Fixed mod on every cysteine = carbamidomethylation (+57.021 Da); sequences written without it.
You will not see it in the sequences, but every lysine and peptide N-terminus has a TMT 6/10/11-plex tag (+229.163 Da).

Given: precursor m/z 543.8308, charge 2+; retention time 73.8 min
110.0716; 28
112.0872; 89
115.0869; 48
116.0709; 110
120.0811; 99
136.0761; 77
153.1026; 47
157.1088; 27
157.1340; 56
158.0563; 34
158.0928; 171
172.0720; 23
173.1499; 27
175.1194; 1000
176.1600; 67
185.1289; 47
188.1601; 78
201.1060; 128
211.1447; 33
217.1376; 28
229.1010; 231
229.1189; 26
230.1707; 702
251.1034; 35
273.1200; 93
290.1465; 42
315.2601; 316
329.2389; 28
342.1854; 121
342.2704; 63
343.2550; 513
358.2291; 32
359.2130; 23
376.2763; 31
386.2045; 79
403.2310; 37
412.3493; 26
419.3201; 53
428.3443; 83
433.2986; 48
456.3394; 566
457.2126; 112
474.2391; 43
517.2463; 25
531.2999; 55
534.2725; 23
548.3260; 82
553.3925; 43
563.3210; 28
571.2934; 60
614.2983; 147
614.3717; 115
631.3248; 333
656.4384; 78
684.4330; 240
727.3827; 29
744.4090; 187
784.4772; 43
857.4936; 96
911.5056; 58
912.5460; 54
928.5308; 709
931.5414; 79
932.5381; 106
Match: IIPMLDR (confidence 0.50); alternatively LIPMLDR (confidence 0.50)
I/L variants: identical fragment masses.
Neutral mass: 1085.647 Da
Fragment assignments, assuming the first:
Imm-R-NH3	112.0872
y1-H2O	157.1088
y1-NH3	158.0928
y1	175.1194
PM-CO internal	201.1060
IP internal	211.1447
PM internal	229.1010
LD internal	229.1189
cleaved tag	230.1707
y2-NH3	273.1200
y2	290.1465
a1	315.2601
IPM internal	342.1854
b1	343.2550
y3-NH3	386.2045
y3	403.2310
a2	428.3443
b2	456.3394
PMLD internal	457.2126
y4-NH3	517.2463
y4	534.2725
b3	553.3925
y5-NH3	614.2983
y5	631.3248
a4	656.4384
b4	684.4330
y6-NH3	727.3827
y6	744.4090
b6	912.5460

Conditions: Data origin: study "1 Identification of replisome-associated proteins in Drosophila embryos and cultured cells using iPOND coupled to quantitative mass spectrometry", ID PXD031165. organism=Drosophila melanogaster. Sample details: extract: iPOND streptavidin pull-down of EdU-labelled nascent chromatin; multiplexed conditions: EdU pulse and thymidine chase replicates. Proteins were proteolysed with trypsin. Precursors were fragmented using HCD.